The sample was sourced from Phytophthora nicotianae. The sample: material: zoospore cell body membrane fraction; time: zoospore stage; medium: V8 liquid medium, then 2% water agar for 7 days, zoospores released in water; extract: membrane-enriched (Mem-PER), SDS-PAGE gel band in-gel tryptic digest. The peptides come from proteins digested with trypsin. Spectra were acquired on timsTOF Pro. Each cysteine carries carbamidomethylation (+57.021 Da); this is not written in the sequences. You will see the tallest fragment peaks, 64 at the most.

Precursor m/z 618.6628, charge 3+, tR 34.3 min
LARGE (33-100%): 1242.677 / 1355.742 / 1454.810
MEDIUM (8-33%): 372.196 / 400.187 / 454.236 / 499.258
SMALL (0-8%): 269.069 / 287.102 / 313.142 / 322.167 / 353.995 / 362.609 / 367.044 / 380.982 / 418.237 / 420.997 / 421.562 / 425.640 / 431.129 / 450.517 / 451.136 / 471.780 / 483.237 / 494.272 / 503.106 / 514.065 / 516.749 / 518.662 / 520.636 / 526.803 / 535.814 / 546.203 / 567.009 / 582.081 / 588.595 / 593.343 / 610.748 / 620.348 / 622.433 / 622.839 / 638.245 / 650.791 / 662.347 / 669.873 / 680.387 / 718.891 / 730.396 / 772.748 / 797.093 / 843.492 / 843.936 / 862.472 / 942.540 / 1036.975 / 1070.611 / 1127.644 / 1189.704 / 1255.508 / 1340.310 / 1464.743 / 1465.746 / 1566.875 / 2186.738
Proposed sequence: DGNLVIN[Deamidated]GQVIHVFTAR
Chance of being right: 99%
Modified residues: deamidation on N7; Chemical formula: C82H132N24O25; Calculated mass: 1852.9795 Da; Error: -7.0 ppm; Matched intensity: 69%; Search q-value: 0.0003; Order taken from the database: D1-N3, F14-R17
Peak assignments: 287.102: b3 | 400.187: b4 | 471.780: y8^2 | 494.272: y4 | 499.258: b5 | 526.803: y9-H2O^2 | 535.814: y9^2 | 593.343: y5 | 669.873: y12-NH3^2 | 718.891: y13-H2O^2 | 730.396: y6 | 843.492: y7 | 942.540: y8 | 1070.611: y9 | 1127.644: y10 | 1242.677: y11 | 1355.742: y12 | 1454.810: y13